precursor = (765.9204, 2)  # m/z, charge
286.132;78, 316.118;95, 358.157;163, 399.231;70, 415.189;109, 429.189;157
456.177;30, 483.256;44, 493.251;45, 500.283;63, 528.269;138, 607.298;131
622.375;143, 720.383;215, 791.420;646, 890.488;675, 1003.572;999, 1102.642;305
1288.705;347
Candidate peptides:
1. IEDAVLVALNNGFR	near certain, 99%
Modifications: none
Share of listed intensity explained: 81%
Bond coverage: 8 of 13
Residues the ladder does not order: I1-E2, D3-A4, N11-R14
Assignments:
316.118 → internal EDA
493.251 → y4
528.269 → b5
607.298 → y5
720.383 → y6
791.420 → y7
890.488 → y8
1003.572 → y9
1102.642 → y10
1288.705 → y12

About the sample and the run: Species sampled: Arabidopsis thaliana. The digest was prepared with trypsin. Instrument used: Q Exactive.